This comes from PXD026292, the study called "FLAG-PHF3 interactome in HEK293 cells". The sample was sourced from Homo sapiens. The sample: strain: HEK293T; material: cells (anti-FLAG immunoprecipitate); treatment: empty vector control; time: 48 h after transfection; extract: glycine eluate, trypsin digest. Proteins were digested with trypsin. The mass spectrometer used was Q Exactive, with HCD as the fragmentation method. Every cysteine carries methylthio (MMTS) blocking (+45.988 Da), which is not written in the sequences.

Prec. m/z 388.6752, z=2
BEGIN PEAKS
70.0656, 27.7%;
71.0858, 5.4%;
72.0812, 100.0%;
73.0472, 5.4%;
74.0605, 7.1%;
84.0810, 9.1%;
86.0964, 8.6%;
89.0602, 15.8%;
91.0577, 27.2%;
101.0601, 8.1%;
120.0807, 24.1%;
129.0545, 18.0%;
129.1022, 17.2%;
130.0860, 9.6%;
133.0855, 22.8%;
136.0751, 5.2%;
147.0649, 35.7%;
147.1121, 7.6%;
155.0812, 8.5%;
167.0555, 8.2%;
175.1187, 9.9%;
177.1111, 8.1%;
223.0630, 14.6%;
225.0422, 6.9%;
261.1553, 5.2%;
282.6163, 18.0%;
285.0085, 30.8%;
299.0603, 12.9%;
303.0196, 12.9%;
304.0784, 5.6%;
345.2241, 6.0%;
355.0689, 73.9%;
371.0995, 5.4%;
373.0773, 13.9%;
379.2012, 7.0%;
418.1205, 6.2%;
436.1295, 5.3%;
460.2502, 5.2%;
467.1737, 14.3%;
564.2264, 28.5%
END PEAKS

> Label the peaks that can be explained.
147.1121 is y1 +K, 261.1553 is y2 +N, 467.1737 is y4 +GC, 564.2264 is y5 +P, 282.6163 is y5^2+, 129.1022 is y1-H2O, 130.0860 is y1-NH3, 304.0784 is PGC internal, 418.1205 is PGCN internal, 70.0656 is P immonium, 72.0812 is V immonium, 84.0810 is K-NH3 immonium

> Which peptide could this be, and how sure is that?
(ac)-AVPGCNK (confidence 99%)

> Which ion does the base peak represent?
The annotation at m/z 72.0812 is V immonium, which stands for the immonium ion of valine.

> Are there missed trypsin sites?
No missed sites.

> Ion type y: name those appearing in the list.
y1, y2, y4 and y5.